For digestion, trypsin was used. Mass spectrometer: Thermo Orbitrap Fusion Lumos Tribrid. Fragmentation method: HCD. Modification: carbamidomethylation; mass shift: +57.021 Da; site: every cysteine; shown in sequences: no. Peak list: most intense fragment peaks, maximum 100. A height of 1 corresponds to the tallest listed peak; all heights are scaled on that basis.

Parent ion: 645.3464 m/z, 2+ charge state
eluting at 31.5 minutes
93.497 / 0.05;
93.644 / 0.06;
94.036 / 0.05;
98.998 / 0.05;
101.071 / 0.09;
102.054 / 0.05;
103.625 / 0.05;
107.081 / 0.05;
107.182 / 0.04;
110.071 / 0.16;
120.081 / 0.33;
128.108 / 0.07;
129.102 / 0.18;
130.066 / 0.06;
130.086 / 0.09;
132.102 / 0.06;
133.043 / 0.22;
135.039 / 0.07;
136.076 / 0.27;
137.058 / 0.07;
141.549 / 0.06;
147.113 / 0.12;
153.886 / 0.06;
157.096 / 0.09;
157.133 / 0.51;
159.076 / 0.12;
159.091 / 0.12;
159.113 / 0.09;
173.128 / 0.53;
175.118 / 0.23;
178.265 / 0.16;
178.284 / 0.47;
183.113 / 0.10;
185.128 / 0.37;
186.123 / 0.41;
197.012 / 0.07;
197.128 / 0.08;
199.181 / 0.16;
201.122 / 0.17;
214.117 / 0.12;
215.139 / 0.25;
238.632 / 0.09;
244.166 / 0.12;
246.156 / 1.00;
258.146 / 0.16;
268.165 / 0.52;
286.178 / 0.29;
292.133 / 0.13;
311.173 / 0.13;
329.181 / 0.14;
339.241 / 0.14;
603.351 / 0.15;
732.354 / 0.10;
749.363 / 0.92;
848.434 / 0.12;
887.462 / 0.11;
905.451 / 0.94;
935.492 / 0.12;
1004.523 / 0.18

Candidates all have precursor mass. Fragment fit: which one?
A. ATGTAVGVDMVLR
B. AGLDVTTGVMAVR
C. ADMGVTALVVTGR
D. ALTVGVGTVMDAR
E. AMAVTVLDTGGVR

Option: D; peptide: ALTVGVGTVMDAR. Series b and y, matched ions: 1 for A, 1 for B, 1 for C, 8 for D and 1 for E.

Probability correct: 0.99
Annotated peaks:
| m/z | ion |
|---|---|
| 246.16 | y2 |
| 905.45 | y9 |
| 749.36 | y7 |
| 173.13 | int(TV-CO) |
| 268.17 | b3-H2O |
| 157.13 | a2 |
| 185.13 | b2 |
| 286.18 | b3 |
| 215.14 | int(LT) |
| 175.12 | y1 |
| 1004.52 | y10 |
| 129.10 | int(VG-CO) |
| 201.12 | int(TV) |
| 258.15 | int(TVG) |
| 214.12 | int(GVG) |
| 159.08 | int(GT) |
| 848.43 | y8 |
| 183.11 | int(TV-H2O) |
| 157.10 | int(VG) |
| 197.13 | int(LT-H2O) |